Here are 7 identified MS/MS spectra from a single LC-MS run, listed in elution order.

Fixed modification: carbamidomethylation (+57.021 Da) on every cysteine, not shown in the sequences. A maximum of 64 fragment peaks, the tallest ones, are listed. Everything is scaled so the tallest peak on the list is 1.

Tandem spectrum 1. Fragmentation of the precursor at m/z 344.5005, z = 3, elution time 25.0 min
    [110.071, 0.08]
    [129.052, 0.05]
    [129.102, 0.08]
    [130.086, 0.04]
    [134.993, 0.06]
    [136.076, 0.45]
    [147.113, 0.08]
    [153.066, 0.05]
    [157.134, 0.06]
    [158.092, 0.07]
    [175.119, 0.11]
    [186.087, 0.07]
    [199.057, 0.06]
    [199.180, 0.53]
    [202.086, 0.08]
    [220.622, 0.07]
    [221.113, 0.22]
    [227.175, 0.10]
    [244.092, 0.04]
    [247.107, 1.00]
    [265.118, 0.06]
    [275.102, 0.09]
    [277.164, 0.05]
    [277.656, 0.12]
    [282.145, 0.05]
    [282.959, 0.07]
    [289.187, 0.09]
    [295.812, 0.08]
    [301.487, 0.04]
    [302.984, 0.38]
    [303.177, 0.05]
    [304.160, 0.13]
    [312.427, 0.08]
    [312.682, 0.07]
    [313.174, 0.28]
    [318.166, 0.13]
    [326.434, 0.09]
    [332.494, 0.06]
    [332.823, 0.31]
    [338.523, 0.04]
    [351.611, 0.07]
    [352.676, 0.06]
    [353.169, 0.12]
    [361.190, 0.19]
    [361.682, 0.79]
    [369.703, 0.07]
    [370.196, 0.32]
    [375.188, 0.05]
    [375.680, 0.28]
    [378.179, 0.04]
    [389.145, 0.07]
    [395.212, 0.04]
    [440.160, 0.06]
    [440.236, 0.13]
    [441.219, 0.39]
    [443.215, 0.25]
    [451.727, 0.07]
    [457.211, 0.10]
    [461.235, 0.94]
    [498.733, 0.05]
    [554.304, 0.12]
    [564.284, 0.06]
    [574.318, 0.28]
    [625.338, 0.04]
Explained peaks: 175.12 = y1, 304.16 = y2, 441.22 = y3, 221.11 = y3(2+), 554.30 = y4, 277.66 = y4(2+), 625.34 = y5, 313.17 = y5(2+), 370.20 = y6(2+), 451.73 = y7(2+), 301.49 = y7(3+), 158.09 = y1-NH3, 361.68 = y6-NH3(2+), 443.22 = y7-NH3(2+), 275.10 = b2-H2O, 389.15 = b3-H2O, 265.12 = a2, 110.07 = H immonium, 136.08 = Y immonium
Suggested sequence: EYNALHQ(deam)R
Estimated probability: 0.99
PTMs: deamidation on Q7; Calculated monoisotopic mass: 1030.4832 Da; Bond coverage: 7 of 7; Stretches of unproven order: none

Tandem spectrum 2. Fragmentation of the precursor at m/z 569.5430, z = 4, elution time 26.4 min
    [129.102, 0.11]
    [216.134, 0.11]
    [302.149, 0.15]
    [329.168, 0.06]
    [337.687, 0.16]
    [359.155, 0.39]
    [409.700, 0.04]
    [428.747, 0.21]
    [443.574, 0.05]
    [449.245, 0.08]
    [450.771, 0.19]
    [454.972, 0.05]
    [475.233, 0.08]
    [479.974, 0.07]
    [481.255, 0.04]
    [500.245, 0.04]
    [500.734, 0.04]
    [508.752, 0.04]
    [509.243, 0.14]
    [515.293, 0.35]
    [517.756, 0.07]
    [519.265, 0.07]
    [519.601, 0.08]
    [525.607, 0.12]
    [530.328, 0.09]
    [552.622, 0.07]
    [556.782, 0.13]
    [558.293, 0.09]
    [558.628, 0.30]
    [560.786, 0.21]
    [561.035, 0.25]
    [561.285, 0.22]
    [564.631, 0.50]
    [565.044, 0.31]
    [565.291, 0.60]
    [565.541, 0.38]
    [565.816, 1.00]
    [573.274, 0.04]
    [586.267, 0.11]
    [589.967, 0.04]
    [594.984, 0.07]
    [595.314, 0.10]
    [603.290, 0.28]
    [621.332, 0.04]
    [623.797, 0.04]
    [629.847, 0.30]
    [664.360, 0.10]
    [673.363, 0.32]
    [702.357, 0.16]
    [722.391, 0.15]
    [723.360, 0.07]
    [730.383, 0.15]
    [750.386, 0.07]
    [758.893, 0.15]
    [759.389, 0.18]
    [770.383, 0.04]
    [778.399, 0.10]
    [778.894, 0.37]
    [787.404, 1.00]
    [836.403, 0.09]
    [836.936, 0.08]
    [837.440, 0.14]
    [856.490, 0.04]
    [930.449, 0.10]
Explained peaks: 450.77 = y8(2+), 515.29 = y9(2+), 565.82 = y10(2+), 629.85 = y11(2+), 673.36 = y12(2+), 449.25 = y12(3+), 730.38 = y13(2+), 758.89 = y14(2+), 787.40 = y15(2+), 836.94 = y16(2+), 558.29 = y16(3+), 216.13 = b2, 475.23 = b4, 603.29 = b5, 302.15 = b5(2+), 702.36 = b6, 759.39 = b7, 930.45 = b9, 509.24 = b10(2+), 573.27 = b11(2+), 623.80 = b12(2+), 129.10 = y1-H2O, 621.33 = y11-NH3(2+), 664.36 = y12-H2O(2+), 750.39 = y14-NH3(2+), 778.40 = y15-H2O(2+), 778.89 = y15-NH3(2+), 329.17 = b3-H2O, 586.27 = b5-NH3, 500.73 = b10-NH3(2+), 565.04 = parent-H2O(4+), 565.29 = parent-NH3(4+), 359.16 = internal QTE, 565.54 = parent-NH3(4+) 13C, 837.44 = y16(2+) 13C
Suggested sequence: SKMQQVGGNSQTESSLPGRRK
Estimated probability: 0.99
PTMs: none; Calculated monoisotopic mass: 2274.1499 Da; Bond coverage: 11 of 20; Source protein: C-Jun-amino-terminal kinase-interacting protein 3 (MAPK8IP3, Q9UPT6); Stretches of unproven order: S1-K2, M3-Q4, S14-K21

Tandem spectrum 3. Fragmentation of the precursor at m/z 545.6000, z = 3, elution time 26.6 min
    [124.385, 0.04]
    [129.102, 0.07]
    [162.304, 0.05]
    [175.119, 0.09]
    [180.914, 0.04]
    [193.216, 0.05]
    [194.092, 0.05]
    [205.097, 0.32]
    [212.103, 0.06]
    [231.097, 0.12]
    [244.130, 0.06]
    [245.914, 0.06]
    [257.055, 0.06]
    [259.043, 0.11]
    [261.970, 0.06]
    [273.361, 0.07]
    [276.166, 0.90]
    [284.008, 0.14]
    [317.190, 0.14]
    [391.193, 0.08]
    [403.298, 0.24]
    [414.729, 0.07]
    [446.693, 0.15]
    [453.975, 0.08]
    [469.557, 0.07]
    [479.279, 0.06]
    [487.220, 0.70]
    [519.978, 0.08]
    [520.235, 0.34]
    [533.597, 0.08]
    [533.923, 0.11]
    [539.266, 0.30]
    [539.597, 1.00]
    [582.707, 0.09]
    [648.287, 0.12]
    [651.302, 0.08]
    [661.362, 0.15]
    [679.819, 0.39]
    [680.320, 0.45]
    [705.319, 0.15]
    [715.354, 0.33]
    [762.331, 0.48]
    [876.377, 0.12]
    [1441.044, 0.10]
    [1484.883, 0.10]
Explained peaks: 175.12 = y1, 276.17 = y2, 391.19 = y3, 520.24 = y4, 648.29 = y5, 705.32 = y6, 762.33 = y7, 876.38 = y8, 487.22 = y9(2+), 651.30 = y12(2+), 715.35 = y13(2+), 539.60 = parent-H2O(3+), 212.10 = internal PN
Suggested sequence: (ac)-YKQLSPNGGQEDTR
Estimated probability: 0.90
PTMs: acetylation on the N-terminus; Calculated monoisotopic mass: 1633.7696 Da; Bond coverage: 11 of 13; Source protein: C-Jun-amino-terminal kinase-interacting protein 3 (MAPK8IP3, Q9UPT6); Stretches of unproven order: Q3-S5

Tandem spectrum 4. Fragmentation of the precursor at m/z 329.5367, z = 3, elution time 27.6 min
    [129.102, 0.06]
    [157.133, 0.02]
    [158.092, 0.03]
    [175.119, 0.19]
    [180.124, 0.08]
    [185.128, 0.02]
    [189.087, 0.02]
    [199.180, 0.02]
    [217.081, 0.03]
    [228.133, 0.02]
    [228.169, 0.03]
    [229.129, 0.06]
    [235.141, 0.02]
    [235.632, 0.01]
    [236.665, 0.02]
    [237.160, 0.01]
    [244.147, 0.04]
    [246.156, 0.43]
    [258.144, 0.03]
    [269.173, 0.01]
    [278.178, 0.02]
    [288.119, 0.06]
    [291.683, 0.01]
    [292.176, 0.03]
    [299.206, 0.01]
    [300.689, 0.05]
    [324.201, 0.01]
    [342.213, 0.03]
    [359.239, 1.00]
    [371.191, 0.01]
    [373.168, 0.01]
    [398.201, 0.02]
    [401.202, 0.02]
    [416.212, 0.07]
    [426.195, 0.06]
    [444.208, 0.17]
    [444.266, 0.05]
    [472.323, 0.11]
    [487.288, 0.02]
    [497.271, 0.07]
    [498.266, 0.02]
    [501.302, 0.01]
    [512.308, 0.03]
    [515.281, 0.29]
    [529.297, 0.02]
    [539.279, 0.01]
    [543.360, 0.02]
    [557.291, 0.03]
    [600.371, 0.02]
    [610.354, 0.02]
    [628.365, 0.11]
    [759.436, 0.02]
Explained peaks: 175.12 = y1, 246.16 = y2, 359.24 = y3, 180.12 = y3(2+), 472.32 = y4, 236.67 = y4(2+), 543.36 = y5, 759.44 = y7, 444.27 = y8(2+), 228.17 = b2, 515.28 = b5, 258.14 = b5(2+), 628.37 = b6, 158.09 = y1-NH3, 229.13 = y2-NH3, 342.21 = y3-NH3, 497.27 = b5-H2O, 610.35 = b6-H2O, 487.29 = a5, 600.37 = a6, 157.13 = internal AI-CO, 185.13 = internal AI, 189.09 = internal SE-CO, 217.08 = internal SE, 288.12 = internal SEA, 401.20 = internal SEAI, 416.21 = internal KSEA
Suggested sequence: VKSEAIIAR
Estimated probability: 0.99
PTMs: none; Calculated monoisotopic mass: 985.5920 Da; Bond coverage: 7 of 8; Source protein: C-Jun-amino-terminal kinase-interacting protein 3 (MAPK8IP3, Q9UPT6); Stretches of unproven order: S3-E4

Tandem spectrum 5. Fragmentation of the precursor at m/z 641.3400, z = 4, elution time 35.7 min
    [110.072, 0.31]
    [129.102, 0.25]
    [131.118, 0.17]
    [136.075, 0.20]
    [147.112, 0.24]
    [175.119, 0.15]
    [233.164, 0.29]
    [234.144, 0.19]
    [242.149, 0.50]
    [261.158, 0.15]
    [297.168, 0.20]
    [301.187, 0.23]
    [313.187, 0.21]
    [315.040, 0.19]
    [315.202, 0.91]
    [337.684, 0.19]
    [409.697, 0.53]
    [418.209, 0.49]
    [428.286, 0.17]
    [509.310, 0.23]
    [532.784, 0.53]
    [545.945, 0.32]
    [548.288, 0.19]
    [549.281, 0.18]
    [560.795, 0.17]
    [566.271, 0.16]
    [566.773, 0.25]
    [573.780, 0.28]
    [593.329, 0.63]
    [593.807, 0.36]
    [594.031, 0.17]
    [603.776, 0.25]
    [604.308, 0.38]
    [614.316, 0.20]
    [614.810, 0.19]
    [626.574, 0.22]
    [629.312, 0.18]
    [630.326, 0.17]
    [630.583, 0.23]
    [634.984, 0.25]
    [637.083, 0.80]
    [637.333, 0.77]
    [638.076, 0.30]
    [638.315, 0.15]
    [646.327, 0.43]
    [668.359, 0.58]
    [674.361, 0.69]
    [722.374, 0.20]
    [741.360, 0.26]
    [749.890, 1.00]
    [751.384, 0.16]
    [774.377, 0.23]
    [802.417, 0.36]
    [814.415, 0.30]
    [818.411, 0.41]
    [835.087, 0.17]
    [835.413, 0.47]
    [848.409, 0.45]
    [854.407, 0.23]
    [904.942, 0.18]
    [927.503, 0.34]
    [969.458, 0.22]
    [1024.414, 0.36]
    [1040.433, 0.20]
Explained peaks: 175.12 = y1, 560.80 = y10(2+), 604.31 = y11(2+), 668.36 = y12(2+), 749.89 = y13(2+), 545.95 = y14(3+), 814.42 = b7, 927.50 = b8, 532.78 = b9(2+), 614.32 = b10(2+), 637.08 = parent-NH3(4+), 313.19 = internal KSP, 110.07 = H immonium, 136.08 = Y immonium, 637.33 = parent-NH3(4+) 13C
Suggested sequence: RPYPSVNIHYKSPTTAGFSQRR
Estimated probability: 0.90
PTMs: none; Calculated monoisotopic mass: 2561.3251 Da; Bond coverage: 7 of 21; Source protein: C-Jun-amino-terminal kinase-interacting protein 3 (MAPK8IP3, Q9UPT6); Stretches of unproven order: R1-N7, P13-R21

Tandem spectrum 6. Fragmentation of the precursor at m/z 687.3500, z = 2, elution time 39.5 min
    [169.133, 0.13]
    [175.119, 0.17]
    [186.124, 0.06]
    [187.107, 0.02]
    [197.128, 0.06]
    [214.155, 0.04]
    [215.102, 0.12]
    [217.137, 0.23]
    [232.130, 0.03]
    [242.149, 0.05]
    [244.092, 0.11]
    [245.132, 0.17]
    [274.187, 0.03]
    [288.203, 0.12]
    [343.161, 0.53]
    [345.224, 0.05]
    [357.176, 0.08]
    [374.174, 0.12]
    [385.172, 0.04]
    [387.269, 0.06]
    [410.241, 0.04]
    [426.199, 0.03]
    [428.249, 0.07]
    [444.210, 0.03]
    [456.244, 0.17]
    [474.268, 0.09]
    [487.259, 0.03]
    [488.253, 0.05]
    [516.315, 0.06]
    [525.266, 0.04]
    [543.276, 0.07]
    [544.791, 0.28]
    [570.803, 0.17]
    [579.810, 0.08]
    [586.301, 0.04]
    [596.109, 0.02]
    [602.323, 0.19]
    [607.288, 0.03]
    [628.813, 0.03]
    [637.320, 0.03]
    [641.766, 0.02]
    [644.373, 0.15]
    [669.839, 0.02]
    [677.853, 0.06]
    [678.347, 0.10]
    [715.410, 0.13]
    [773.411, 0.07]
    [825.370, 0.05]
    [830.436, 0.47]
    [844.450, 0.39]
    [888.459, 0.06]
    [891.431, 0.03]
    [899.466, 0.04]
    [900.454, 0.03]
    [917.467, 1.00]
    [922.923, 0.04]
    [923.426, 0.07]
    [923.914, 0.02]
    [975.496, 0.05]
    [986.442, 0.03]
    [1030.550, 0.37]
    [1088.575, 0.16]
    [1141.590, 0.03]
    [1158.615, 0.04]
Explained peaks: 175.12 = y1, 288.20 = y2, 387.27 = y3, 516.32 = y4, 644.37 = y5, 773.41 = y6, 830.44 = y7, 917.47 = y8, 1030.55 = y9, 1158.62 = y10, 579.81 = y10(2+), 637.32 = y11(2+), 215.10 = b2, 343.16 = b3, 456.24 = b4, 543.28 = b5, 986.44 = b9, 899.47 = y8-H2O, 1141.59 = y10-NH3, 570.80 = y10-H2O(2+), 628.81 = y11-NH3(2+), 525.27 = b5-H2O, 187.11 = a2, 428.25 = a4, 677.85 = parent-H2O(2+), 678.35 = parent-NH3(2+), 214.16 = internal QL-CO, 242.15 = internal QL, 244.09 = internal DQ, 357.18 = internal DQL, 444.21 = internal DQLS
Suggested sequence: VDQLSGEQEVLR as its M+1 isotope
Estimated probability: 0.90
PTMs: none; Calculated monoisotopic mass: 1371.6994 Da; Bond coverage: 11 of 11; Source protein: C-Jun-amino-terminal kinase-interacting protein 3 (MAPK8IP3, Q9UPT6); Stretches of unproven order: none

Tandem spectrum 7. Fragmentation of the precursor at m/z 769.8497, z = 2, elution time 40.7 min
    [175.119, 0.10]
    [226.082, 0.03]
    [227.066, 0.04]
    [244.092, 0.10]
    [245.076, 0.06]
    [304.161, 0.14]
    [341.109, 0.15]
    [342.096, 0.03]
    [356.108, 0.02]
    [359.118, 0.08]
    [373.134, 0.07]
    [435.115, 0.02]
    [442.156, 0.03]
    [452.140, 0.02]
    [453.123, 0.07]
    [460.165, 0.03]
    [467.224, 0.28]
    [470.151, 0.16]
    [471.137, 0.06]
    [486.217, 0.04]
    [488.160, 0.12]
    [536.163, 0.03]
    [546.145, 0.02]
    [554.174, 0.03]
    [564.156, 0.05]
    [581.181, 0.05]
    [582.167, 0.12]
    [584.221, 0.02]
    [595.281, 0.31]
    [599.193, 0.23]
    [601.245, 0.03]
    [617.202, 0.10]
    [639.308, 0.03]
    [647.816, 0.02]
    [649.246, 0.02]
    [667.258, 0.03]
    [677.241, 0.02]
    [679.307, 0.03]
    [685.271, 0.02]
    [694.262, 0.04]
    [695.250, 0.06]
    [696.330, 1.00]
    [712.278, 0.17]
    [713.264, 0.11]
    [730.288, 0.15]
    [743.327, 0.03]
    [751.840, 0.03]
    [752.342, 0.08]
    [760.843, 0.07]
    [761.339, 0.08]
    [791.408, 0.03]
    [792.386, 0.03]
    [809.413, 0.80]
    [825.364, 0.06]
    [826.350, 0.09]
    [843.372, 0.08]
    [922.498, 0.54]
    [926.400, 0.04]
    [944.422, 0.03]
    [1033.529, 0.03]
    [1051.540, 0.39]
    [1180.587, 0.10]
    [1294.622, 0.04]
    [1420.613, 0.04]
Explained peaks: 175.12 = y1, 304.16 = y2, 467.22 = y3, 595.28 = y4, 696.33 = y5, 809.41 = y6, 922.50 = y7, 1051.54 = y8, 1180.59 = y9, 1294.62 = y10, 647.82 = y10(2+), 245.08 = b2, 359.12 = b3, 488.16 = b4, 617.20 = b5, 730.29 = b6, 843.37 = b7, 944.42 = b8, 679.31 = y5-NH3, 791.41 = y6-H2O, 792.39 = y6-NH3, 1033.53 = y8-H2O, 639.31 = y10-NH3(2+), 227.07 = b2-H2O, 341.11 = b3-H2O, 342.10 = b3-NH3, 470.15 = b4-H2O, 471.14 = b4-NH3, 599.19 = b5-H2O, 712.28 = b6-H2O, 713.26 = b6-NH3, 825.36 = b7-H2O, 826.35 = b7-NH3, 926.40 = b8-H2O, 460.17 = a4, 760.84 = parent-H2O(2+), 761.34 = parent-NH3(2+), 226.08 = internal NE-H2O, 244.09 = internal NE, 373.13 = internal NEQ(deam), 486.22 = internal NEQ(deam)L
Suggested sequence: EDNEQ(deam)LLTQYER
Estimated probability: 0.99
PTMs: deamidation on Q5; Calculated monoisotopic mass: 1537.6896 Da; Bond coverage: 10 of 11; Source protein: C-Jun-amino-terminal kinase-interacting protein 3 (MAPK8IP3, Q9UPT6); Stretches of unproven order: E1-D2

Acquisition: Sample organism: Homo sapiens. enzyme=trypsin. Precursor fragmentation: HCD.